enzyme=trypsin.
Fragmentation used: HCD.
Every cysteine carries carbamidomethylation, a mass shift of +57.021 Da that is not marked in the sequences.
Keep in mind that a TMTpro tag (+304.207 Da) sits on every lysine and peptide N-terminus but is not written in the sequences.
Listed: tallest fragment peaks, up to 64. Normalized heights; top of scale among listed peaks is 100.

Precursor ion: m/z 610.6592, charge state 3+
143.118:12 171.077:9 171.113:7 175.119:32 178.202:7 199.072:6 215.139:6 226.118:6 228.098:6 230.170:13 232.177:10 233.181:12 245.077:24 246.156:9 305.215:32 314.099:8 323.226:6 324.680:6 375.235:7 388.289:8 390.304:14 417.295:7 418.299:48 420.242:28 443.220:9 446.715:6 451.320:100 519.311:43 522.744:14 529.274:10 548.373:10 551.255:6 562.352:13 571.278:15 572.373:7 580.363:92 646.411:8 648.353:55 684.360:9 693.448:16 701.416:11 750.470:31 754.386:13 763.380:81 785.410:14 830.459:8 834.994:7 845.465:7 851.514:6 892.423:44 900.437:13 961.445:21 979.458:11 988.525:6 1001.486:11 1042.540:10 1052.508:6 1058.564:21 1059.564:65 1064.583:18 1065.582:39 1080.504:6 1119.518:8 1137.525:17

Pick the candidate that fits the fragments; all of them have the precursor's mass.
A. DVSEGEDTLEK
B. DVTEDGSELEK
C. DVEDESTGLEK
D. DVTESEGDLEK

Option C, DVEDESTGLEK. Matched b and y fragment ions: 6 for A, 6 for B, 13 for C and 6 for D.

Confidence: 99%
Assignments: 451.320: y1 | 580.363: y2 | 693.448: y3 | 750.470: y4 | 851.514: y5 | 420.242: b1 | 519.311: b2 | 648.353: b3 | 763.380: b4 | 892.423: b5 | 979.458: b6 | 1080.504: b7 | 1137.525: b8 | 562.352: y2-H2O | 961.445: b6-H2O | 1119.518: b8-H2O | 1052.508: a7 | 143.118: internal-GL-CO | 171.113: internal-GL | 245.077: internal-ED | 305.215: tag ion